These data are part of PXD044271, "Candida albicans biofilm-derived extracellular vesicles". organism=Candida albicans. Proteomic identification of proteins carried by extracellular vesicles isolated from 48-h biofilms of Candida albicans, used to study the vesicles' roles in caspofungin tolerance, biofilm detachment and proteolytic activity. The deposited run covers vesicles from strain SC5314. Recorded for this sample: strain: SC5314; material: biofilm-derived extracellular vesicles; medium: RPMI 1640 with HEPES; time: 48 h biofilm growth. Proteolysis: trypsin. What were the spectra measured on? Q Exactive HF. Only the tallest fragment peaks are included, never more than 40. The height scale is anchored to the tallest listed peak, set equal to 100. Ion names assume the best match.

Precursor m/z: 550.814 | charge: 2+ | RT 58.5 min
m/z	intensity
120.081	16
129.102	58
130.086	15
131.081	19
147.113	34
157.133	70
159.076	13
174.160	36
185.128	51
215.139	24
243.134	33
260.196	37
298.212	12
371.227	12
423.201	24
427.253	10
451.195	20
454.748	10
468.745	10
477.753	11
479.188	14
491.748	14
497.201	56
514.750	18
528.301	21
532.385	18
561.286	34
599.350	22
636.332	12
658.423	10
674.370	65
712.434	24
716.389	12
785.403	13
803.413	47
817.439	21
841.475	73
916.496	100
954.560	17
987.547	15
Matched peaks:
* 147.113 = y1+
* 260.196 = y2+
* 561.286 = y5+
* 674.370 = y6+
* 803.413 = y7+
* 916.496 = y8+
* 185.128 = b2+
* 298.212 = b3+
* 427.253 = b4+
* 129.102 = y1-H2O+
* 130.086 = y1-NH3+
* 371.227 = y3-H2O+
* 785.403 = y7-H2O+
* 157.133 = a2+
* 215.139 = int(LE-CO)
* 243.134 = int(LE)
Interpretation: AILELGDEIK
ID confidence: 99%
Runners-up: none found
Mods: none; Molecular formula: C49H85N11O17; Share of listed intensity explained: 55%; Bond coverage: 6 of 9; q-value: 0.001; Neutral mass: 1099.613 Da; Residues whose order the peaks leave open: A1-I2, G6-E8